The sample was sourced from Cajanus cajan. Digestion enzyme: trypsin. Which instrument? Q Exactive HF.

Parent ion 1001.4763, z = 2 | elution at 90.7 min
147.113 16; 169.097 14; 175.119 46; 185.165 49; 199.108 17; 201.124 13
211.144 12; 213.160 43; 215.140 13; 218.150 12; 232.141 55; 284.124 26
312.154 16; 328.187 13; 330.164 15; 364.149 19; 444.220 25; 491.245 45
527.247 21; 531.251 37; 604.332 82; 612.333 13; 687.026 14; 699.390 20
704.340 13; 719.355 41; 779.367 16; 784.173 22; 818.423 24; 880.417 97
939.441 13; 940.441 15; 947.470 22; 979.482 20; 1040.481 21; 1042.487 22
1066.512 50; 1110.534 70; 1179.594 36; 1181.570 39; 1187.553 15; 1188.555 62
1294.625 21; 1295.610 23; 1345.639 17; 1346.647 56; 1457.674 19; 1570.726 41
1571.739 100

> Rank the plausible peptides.
1) VLFTDMNAYEVDLGTDAK, 99%

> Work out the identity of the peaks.
y1: 147.113
a2: 185.165
y2-NH3: 201.124
b2: 213.160
y2: 218.150
int. VDL: 328.187
int. FTD: 364.149
y5: 491.245
y6: 604.332
y7: 719.355
y8: 818.423
y9: 947.470
y10: 1110.534
y11: 1181.570
y12: 1295.610

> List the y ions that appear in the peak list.
y1, y2, y5, y6, y7, y8, y9, y10, y11 and y12.

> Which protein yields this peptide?
10 kDa chaperonin (KK1_015395, A0A151SYV0), residues 103 to 120.